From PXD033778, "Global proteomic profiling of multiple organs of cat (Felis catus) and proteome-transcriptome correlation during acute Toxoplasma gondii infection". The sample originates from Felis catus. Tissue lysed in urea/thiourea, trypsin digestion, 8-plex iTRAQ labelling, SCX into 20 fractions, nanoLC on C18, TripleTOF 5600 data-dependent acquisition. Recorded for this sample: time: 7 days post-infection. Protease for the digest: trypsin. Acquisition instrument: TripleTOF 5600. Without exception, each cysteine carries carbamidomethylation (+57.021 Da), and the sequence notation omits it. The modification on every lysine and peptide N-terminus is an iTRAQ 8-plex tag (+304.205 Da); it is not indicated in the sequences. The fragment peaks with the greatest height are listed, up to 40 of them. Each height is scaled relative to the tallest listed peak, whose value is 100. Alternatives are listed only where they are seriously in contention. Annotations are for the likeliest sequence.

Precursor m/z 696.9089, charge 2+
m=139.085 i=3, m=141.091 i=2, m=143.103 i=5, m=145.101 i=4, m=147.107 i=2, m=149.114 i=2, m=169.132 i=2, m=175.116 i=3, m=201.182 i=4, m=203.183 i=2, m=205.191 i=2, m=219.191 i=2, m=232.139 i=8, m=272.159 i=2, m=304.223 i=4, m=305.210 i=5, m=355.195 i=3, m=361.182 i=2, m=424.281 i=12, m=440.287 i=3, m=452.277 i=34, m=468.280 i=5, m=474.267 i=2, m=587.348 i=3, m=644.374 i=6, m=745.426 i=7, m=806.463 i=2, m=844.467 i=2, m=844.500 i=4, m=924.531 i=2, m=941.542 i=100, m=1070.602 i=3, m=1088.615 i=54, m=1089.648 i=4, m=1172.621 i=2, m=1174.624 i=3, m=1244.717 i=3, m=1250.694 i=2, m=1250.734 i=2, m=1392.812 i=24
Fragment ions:
941.542: y9
452.277: b1
1392.812: prec
424.281: a1
232.139: y2
745.426: y7
644.374: y6
305.210: intact tag
468.280: int. PVTGL
844.500: y8
587.348: y5
355.195: int. PVTG
175.116: y1
361.182: y3
474.267: y4
272.159: int. TGL
806.463: b5
924.531: y9-17
Possible peptides:
* FPVTGLIEGR, probability 99%
PTMs: only the fixed ones
Molecular formula: C57[13C]7H105N16[15N]O17
Matched intensity: 67%
Protein match: Myomesin 1 (MYOM1, A0ABI7WGJ8)
Location: 578-587